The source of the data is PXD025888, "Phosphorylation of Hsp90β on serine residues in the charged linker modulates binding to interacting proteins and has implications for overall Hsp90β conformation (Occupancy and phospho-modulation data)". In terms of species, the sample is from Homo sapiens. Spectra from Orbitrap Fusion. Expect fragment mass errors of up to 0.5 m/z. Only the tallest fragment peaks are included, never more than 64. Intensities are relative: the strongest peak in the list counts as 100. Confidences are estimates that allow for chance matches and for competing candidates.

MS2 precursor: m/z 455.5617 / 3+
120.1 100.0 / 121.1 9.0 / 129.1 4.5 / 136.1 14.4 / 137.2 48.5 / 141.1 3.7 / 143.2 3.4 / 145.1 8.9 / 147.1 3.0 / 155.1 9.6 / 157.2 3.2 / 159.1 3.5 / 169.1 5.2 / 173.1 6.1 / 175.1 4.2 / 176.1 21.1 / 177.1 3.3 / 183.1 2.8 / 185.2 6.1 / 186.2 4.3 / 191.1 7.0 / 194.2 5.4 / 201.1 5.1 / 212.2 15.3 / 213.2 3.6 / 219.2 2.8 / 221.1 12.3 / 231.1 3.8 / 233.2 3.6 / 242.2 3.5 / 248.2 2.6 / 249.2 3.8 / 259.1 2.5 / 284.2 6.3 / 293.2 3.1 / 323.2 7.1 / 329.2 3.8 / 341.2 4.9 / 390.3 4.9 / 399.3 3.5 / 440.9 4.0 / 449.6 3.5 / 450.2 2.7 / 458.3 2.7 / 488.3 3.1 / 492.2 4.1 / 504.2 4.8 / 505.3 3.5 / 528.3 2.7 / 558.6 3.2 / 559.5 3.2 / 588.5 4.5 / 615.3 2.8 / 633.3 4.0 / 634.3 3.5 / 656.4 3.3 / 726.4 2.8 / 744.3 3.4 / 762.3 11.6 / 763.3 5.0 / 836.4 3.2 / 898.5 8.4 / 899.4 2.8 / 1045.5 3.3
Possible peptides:
#1 FTAFK[Label:13C(6)15N(2)]EEYEGK[Label:13C(6)15N(2)], high
Precursor error: +0.1 ppm | Matched intensity: 57% | Backbone bonds with an ion: 9 of 10 | Organism: Homo sapiens | Precursor neutral mass: 1363.663 Da
Explained peaks:
120.1 100.0 = imm F / 121.1 9.0 = ? / 129.1 4.5 = ? / 136.1 14.4 = imm Y / 137.2 48.5 = y1-H2O+ / 141.1 3.7 = ? / 143.2 3.4 = ? / 145.1 8.9 = ? / 147.1 3.0 = ? / 155.1 9.6 = y1+ / 157.2 3.2 = ? / 159.1 3.5 = ? / 169.1 5.2 = ? / 173.1 6.1 = ? / 175.1 4.2 = ? / 176.1 21.1 = ? / 177.1 3.3 = ? / 183.1 2.8 = ? / 185.2 6.1 = ? / 186.2 4.3 = ? / 191.1 7.0 = ? / 194.2 5.4 = y2-H2O+ / 201.1 5.1 = ? / 212.2 15.3 = y2+ / 213.2 3.6 = ? / 219.2 2.8 = ? / 221.1 12.3 = a2+ / 231.1 3.8 = b2-H2O+ / 233.2 3.6 = ? / 242.2 3.5 = ? / 248.2 2.6 = ? / 249.2 3.8 = b2+ / 259.1 2.5 = ? / 284.2 6.3 = ? / 293.2 3.1 = ? / 323.2 7.1 = y3-H2O+ / 329.2 3.8 = ? / 341.2 4.9 = y3+ / 390.3 4.9 = ? / 399.3 3.5 = ? / 440.9 4.0 = ? / 449.6 3.5 = ? / 450.2 2.7 = ? / 458.3 2.7 = ? / 488.3 3.1 = ? / 492.2 4.1 = ? / 504.2 4.8 = y4+ / 505.3 3.5 = ? / 528.3 2.7 = ? / 558.6 3.2 = ? / 559.5 3.2 = ? / 588.5 4.5 = ? / 615.3 2.8 = ? / 633.3 4.0 = y5+ / 634.3 3.5 = ? / 656.4 3.3 = ? / 726.4 2.8 = ? / 744.3 3.4 = ? / 762.3 11.6 = y6+ / 763.3 5.0 = y6+ M+1 / 836.4 3.2 = ? / 898.5 8.4 = y7+ / 899.4 2.8 = y7+ M+1 / 1045.5 3.3 = y8+